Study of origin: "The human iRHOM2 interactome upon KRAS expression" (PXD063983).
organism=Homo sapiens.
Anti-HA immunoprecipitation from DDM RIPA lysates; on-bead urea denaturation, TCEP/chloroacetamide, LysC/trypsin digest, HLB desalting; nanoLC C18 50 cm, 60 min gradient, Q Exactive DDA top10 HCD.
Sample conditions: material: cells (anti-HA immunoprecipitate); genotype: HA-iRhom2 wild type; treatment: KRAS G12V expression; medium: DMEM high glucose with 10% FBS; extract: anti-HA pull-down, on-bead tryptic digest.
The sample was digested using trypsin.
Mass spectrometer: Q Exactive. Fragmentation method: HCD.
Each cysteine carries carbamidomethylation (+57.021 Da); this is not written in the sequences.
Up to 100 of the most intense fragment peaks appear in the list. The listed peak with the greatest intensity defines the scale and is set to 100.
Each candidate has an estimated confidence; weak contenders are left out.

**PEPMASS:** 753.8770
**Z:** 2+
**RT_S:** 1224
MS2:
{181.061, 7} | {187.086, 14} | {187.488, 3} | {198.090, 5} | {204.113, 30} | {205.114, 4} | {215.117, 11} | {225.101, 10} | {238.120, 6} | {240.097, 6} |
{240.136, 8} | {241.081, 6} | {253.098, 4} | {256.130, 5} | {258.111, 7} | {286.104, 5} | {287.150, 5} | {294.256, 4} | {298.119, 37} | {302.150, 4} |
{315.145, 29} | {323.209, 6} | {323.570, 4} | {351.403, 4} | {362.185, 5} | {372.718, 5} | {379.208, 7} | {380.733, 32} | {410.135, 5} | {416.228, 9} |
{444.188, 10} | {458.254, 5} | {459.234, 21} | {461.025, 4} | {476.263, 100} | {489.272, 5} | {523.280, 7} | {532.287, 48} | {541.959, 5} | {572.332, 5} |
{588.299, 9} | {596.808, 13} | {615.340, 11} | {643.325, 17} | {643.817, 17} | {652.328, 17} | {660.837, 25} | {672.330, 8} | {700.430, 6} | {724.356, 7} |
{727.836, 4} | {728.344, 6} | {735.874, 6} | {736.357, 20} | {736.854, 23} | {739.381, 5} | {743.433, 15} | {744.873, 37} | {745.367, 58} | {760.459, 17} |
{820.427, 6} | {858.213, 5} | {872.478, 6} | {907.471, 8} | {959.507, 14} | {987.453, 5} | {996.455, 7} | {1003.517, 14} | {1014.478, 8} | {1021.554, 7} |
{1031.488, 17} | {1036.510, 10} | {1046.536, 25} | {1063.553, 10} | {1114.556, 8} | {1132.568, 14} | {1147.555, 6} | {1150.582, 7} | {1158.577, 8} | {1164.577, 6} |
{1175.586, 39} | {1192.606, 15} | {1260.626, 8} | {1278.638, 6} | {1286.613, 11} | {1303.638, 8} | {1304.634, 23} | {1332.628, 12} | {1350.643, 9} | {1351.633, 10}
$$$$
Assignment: WQESSEKRPGFR 99%
Molecular formula: C66H99N21O20; Error: +1.3 ppm; Precursor neutral mass: 1505.739 Da; Residues whose order the peaks leave open: S4-E6, K7-R8, G10-F11
Fragment annotation:
m/z 240.097: internal-QE-H2O
m/z 258.111: internal-QE
m/z 287.150: a2
m/z 298.119: b2-NH3
m/z 302.150: internal-PGF
m/z 315.145: b2
m/z 362.185: y3-NH3
m/z 379.208: y3
m/z 380.733: y6++
m/z 444.188: b3
m/z 458.254: y4-H2O
m/z 459.234: y4-NH3
m/z 476.263: y4
m/z 523.280: y9-H2O++
m/z 532.287: y9++
m/z 588.299: y10-NH3++
m/z 596.808: y10++
m/z 615.340: y5-NH3
m/z 652.328: y11-NH3++
m/z 660.837: y11++
m/z 743.433: y6-NH3
m/z 744.873: p-H2O++
m/z 745.367: p-NH3++
m/z 760.459: y6
m/z 872.478: y7-NH3
m/z 959.507: y8-NH3
m/z 1031.488: b8
m/z 1046.536: y9-NH3
m/z 1175.586: y10-NH3
m/z 1192.606: y10
m/z 1303.638: y11-NH3
m/z 1304.634: a11
m/z 1332.628: b11